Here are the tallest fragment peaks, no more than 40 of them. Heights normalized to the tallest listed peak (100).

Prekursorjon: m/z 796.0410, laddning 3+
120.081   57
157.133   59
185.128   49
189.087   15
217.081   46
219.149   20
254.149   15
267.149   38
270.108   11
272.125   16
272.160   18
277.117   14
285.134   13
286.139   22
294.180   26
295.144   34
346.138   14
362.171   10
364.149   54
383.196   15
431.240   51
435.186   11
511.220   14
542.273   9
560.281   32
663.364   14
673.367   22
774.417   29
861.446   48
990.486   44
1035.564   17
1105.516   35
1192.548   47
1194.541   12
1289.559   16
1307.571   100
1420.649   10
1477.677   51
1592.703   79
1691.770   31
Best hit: LASEFFVDGLDSDESTLEHFK, confident
Modifications: none; Molecular formula: C107H156N24O38; Calculated mass: 2385.1012 Da; Bonds covered: 16 of 20; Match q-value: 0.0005; Observed mass: 2385.101 Da; Stretches of unproven order: L1-A2, E4-F6, F20-K21
Fragment matches:
294.180  y2 +FK
431.240  y3 +H
560.281  y4 +E
673.367  y5 +L
774.417  y6 +T
861.446  y7 +S
990.486  y8 +E
1105.516  y9 +D
1192.548  y10 +S
1307.571  y11 +D
1420.649  y12 +L
1477.677  y13 +G
1592.703  y14 +D
1691.770  y15 +V
185.128  b2 +LA
272.160  b3 +S
542.273  y4-H2O
1289.559  y11-H2O
254.149  b3-H2O
383.196  b4-H2O
157.133  a2
189.087  internal ST
217.081  internal SE
267.149  internal FF-CO
272.125  internal VDG
277.117  internal EF
285.134  internal HF
286.139  internal DGL
295.144  internal FF
346.138  internal SEF-H2O
362.171  internal FVD
364.149  internal SEF
435.186  internal ASEF
511.220  internal SEFF
120.081  imm. F

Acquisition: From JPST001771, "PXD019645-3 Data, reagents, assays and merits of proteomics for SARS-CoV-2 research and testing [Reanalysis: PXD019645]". Experimental condition: material: cells. The enzyme used for digestion was trypsin. The spectra were recorded on Orbitrap Fusion Lumos.